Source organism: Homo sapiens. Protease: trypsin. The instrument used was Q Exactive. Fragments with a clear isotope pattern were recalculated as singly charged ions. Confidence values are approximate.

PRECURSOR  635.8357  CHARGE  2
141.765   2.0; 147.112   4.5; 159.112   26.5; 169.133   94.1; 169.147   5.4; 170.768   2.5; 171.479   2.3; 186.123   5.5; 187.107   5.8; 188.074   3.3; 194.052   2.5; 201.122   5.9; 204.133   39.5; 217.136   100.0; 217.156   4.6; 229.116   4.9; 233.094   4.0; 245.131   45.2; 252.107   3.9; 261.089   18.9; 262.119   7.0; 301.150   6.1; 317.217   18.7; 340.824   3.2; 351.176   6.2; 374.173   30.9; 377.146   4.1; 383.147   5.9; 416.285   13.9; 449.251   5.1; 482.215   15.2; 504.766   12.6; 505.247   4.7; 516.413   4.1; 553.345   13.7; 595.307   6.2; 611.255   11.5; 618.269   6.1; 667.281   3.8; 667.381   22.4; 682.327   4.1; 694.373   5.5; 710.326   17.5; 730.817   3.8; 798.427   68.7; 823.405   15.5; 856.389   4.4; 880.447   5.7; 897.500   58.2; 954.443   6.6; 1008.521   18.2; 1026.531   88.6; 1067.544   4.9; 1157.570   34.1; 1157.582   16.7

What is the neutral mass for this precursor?
With 1.00728 as the proton mass, (m/z − 1.00728) × 2 = 1269.657 Da.

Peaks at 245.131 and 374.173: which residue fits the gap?
The interval measures 129.042 and matches glutamate (E), residue mass 129.043.

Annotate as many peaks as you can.
mz,ion
147.112,y1
204.133,y2
317.217,y3
416.285,y4
553.345,y5
667.381,y6
798.427,y7
897.500,y8
449.251,y8(2+)
1026.531,y9
1157.582,y10
245.131,b2
374.173,b3
954.443,b8
186.123,y2-H2O
187.107,y2-NH3
1008.521,y9-H2O
504.766,y9-H2O(2+)
217.136,a2
201.122,internal EV-CO
229.116,internal EV
233.094,internal ME-CO
252.107,internal NH
261.089,internal ME
351.176,internal NHV
383.147,internal MNH
482.215,internal VMNH

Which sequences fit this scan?
LMEVMNHVLGK
ID confidence: very high

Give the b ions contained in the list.
b2, b3 and b8.

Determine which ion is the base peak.
For m/z 217.136, the assignment is a2: the first 2 residues (LM), charge 1+, minus CO.

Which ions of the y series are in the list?
y1, y2, y3, y4, y5, y6, y7, y8, y9 and y10.